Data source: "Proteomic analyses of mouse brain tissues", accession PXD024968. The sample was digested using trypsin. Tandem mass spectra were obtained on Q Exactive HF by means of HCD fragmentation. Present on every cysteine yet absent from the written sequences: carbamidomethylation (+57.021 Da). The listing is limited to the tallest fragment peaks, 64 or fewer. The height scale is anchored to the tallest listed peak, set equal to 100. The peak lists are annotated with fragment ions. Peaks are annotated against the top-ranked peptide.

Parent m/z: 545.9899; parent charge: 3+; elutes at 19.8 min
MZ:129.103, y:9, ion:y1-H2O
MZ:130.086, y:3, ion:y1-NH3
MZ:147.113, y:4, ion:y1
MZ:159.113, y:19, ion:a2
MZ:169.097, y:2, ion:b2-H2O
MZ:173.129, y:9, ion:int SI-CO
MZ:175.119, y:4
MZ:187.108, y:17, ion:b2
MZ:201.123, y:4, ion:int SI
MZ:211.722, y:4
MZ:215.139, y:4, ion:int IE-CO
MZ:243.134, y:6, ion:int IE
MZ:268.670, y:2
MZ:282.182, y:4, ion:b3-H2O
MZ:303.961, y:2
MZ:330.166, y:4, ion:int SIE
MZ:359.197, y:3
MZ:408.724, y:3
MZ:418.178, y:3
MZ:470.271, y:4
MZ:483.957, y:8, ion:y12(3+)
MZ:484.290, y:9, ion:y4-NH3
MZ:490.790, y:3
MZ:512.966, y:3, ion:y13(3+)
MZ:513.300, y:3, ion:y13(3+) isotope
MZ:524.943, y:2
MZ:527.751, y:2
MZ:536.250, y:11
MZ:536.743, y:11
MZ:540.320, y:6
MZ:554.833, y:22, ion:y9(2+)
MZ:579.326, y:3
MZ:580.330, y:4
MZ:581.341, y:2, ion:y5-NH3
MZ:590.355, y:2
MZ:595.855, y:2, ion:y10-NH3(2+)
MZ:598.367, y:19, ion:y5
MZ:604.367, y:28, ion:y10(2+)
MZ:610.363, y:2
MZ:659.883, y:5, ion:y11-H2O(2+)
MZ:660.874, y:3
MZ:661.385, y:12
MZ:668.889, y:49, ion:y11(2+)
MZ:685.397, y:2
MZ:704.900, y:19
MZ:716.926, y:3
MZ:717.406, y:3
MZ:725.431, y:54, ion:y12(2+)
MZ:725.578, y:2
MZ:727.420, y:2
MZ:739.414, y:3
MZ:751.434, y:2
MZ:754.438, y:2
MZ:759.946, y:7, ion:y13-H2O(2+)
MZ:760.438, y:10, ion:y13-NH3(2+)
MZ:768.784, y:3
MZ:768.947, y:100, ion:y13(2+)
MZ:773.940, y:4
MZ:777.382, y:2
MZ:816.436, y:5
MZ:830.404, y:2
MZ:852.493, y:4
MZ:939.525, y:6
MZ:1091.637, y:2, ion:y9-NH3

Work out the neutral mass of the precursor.
M = (m/z − 1.00728) × 3 = 1634.948 Da.

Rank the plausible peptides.
VSIEVPKREPRPTK (prob. 99%)